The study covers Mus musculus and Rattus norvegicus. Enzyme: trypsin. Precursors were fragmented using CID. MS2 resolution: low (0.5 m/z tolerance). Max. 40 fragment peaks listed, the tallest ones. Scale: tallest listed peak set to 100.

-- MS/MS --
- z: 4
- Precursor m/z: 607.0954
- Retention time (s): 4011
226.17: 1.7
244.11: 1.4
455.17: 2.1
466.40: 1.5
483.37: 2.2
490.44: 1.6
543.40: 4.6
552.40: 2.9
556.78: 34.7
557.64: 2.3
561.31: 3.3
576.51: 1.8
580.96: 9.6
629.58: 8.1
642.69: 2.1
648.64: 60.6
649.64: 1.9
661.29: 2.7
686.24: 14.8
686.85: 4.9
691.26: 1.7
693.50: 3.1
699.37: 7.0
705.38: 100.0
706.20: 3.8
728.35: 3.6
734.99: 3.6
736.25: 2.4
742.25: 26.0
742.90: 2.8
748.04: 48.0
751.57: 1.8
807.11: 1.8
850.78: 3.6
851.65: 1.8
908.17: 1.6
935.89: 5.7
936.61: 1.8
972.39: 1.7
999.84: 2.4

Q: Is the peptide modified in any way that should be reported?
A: None to report.

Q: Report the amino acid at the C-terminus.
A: Residue: lysine (K).

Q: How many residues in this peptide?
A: The peptide has 23 residues.

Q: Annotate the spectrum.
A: b5 (483.37), y15(3+) (556.78), y17(3+) (629.58), y18(3+) (648.64), y19(3+) (686.24), y20(3+) (705.38), y21-NH3(3+) or y21-H2O(3+) (742.25), y21(3+) (748.04)

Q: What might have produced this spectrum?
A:
  SPQGLGAFTAVVRQRTLQAISPK (0.99)

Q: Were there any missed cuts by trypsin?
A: Cleavage did not occur after R13 and R15; the total is 2.

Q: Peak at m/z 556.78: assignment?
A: At m/z 556.78: y15(3+), corresponding to the last 15 residues (TAVVRQRTLQAISPK), charge 3+.

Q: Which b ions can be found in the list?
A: b5.